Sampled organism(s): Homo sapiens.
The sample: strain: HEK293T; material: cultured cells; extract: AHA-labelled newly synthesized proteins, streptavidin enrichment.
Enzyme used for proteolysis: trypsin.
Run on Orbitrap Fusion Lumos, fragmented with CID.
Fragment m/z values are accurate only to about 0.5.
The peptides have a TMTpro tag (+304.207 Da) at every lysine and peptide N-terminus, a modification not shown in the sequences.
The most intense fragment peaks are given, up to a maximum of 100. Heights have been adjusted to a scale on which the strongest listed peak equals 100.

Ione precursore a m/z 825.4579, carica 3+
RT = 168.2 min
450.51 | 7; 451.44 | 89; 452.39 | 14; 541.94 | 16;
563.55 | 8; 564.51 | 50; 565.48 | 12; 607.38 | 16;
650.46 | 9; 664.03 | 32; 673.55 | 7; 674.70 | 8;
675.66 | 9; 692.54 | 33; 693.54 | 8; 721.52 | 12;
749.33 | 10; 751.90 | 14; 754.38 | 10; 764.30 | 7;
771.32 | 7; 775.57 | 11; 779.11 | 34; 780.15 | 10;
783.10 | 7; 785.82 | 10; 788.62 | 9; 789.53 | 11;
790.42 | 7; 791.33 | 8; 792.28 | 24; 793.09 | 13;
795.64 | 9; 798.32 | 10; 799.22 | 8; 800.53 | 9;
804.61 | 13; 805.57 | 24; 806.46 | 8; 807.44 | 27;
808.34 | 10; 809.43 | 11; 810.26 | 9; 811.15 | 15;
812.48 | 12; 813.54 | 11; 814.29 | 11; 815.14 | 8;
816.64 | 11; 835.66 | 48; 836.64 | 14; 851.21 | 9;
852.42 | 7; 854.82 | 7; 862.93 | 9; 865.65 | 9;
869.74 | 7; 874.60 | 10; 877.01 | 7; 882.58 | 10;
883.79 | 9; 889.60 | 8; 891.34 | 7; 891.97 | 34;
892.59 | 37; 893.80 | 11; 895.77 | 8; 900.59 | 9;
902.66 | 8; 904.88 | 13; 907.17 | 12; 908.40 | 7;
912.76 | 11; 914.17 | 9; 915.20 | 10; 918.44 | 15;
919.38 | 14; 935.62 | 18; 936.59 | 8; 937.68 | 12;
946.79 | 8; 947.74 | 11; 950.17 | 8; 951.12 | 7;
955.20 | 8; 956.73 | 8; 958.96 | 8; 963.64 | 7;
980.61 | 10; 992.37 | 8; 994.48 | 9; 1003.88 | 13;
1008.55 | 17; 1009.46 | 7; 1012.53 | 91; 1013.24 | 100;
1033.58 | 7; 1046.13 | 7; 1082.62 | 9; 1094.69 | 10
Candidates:
1. M[+15.9949]VVDAVM[+15.9949]MLDDLLQLK [80%]
2. MVVDAVM[+15.9949]M[+15.9949]LDDLLQLK [10%]
3. M[+15.9949]VVDAVMM[+15.9949]LDDLLQLK [5%]
Localization is not certain.
Taxon: Homo sapiens
Assigned peaks, assuming the first: 451.44 [y1+ +K] | 564.51 [y2+ +L] | 692.54 [y3+ +Q] | 805.57 [y4+ +L] | 650.46 [b3+ +M[+15.9949]VV] | 935.62 [b6+ +DAV] | 1082.62 [b7+ +M[+15.9949]] | 607.38 [b8++ +M] | 664.03 [b9++ +L] | 721.52 [b10++ +D] | 779.11 [b11++ +D] | 835.66 [b12++ +L] | 891.97 [b13++ +L] | 788.62 [y4-NH3+] | 1012.53 [b15++ or y15++] | 565.48 [y2+ isotope] | 693.54 [y3+ isotope] | 806.46 [y4+ isotope] | 936.59 [b6+ isotope]